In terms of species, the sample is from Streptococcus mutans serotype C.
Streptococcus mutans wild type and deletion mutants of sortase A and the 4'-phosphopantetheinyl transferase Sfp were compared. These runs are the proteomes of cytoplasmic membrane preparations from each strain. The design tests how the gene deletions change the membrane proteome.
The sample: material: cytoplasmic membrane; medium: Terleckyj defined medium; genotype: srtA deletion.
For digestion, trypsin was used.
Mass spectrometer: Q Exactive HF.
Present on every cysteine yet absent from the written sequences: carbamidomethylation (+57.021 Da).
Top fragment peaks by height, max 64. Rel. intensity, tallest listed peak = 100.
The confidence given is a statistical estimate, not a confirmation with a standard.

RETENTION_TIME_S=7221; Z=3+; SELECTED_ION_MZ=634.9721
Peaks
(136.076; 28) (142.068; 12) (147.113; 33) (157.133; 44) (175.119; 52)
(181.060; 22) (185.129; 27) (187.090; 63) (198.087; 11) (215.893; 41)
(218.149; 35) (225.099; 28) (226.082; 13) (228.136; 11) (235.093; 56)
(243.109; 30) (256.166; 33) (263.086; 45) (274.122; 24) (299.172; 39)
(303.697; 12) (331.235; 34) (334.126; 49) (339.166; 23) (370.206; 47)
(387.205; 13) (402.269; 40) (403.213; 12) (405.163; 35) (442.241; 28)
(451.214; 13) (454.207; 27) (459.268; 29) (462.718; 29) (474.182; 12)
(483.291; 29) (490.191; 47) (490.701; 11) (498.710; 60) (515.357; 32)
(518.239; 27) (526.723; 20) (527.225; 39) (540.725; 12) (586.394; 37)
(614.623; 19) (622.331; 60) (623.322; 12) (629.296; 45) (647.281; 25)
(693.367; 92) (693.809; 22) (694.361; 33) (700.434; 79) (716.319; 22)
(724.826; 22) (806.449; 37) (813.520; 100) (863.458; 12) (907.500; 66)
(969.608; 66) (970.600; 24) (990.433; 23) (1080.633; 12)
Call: QNIVSGMLDTIAYNVAR with a calcium ion in place of two protons (+37.947 Da) (unlocalised)
Reliability: strong
From protein: Phenylalanine--tRNA ligase beta subunit (pheT, Q8CWX2); Location: 552-568
What each peak is: 136.076: imm Y | 175.119: y_1 | 225.099: b_2-H2O | 226.082: b_2-NH3 | 243.109: b_2 | 339.166: b_3-NH3 | 442.241: y_4-NH3 | 459.268: y_4 | 622.331: y_5 | 629.296: p-NH3 3+ | 693.367: y_6 | 716.319: y_13-NH3 2+ | 724.826: y_13 2+ | 806.449: y_7 | 907.500: y_8